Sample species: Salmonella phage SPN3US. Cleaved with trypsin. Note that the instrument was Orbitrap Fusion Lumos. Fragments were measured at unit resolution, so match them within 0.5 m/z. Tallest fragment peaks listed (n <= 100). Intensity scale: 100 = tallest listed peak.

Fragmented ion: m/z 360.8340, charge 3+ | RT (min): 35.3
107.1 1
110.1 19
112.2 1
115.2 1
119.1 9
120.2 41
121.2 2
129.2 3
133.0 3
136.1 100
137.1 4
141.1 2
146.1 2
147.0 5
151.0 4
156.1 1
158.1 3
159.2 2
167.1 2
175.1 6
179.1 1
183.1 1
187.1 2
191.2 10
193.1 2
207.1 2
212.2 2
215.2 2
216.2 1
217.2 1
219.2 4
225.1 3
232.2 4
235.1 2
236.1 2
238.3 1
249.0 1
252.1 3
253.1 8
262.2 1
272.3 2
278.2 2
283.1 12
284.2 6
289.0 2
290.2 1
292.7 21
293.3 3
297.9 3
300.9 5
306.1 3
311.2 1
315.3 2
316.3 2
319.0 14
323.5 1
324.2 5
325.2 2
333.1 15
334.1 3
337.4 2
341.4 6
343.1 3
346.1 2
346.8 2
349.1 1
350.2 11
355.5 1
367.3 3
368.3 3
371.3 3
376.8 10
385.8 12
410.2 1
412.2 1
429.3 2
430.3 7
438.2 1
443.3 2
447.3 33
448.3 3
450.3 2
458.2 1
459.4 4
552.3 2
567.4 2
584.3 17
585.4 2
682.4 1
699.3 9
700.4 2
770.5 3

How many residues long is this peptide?
9 amino acid residues.

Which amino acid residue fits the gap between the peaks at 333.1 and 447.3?
A residue mass of 114.0, that of asparagine (N), matches the observed gap of 114.2.

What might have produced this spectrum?
YFADHNTGR (0.99)

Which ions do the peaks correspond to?
immonium H 110.1; immonium F 120.2; immonium Y 136.1; y1 175.1; y2 232.2; a2 283.1; y5 2+ 292.7; y3 333.1; y6 2+ 350.2; y7-H2O 2+ 376.8; y7 2+ 385.8; y4-NH3 430.3; y4 447.3; y4 M+1 448.3; y5 584.3; y5 M+1 585.4; y6 699.3; y6 M+1 700.4; y7 770.5

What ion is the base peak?
m/z 136.1: immonium Y, the immonium ion of tyrosine.

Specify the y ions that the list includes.
y1, y2, y3, y4, y5, y6 and y7.